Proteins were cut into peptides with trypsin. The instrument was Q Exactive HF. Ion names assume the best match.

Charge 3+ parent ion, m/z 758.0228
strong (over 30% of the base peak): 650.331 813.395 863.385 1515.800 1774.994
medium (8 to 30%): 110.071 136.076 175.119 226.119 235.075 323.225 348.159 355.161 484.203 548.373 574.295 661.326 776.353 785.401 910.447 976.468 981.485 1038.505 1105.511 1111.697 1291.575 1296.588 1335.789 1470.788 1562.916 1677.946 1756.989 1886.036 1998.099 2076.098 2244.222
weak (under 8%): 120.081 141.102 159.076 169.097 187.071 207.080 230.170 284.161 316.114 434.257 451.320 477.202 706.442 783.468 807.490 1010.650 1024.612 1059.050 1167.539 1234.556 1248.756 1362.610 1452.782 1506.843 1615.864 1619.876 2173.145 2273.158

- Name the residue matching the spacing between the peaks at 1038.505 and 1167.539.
  Gap 129.034: glutamate (E), residue mass 129.043.

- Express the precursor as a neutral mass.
  In daltons, 2271.047, from (m/z − 1.00728) × 3.

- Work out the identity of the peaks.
  136.076 imm. Y, 141.102 internal PA-CO, 159.076 internal GE-CO, 169.097 internal PA, 175.119 y1, 187.071 internal GE, 226.119 internal PAG, 316.114 internal GEE, 355.161 internal PAGE, 434.257 b1, 477.202 internal TDYP, 484.203 internal PAGEE, 574.295 y5, 650.331 b3, 661.326 y6, 776.353 y7, 785.401 a4, 813.395 b4, 863.385 y8, 910.447 b5, 976.468 y9, 981.485 b6, 1038.505 b7, 1105.511 y10, 1167.539 b8, 1234.556 y11, 1291.575 y12, 1296.588 b9, 1362.610 y13

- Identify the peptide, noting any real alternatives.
  (+304.21)-ETDYPAGEELSDSGQVDR, very high

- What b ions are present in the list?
  b1, b3, b4, b5, b6, b7, b8 and b9.

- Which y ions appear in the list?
  y1, y5, y6, y7, y8, y9, y10, y11, y12 and y13.

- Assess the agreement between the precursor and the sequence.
  Calc. m/z 758.0227, error +0.1 ppm.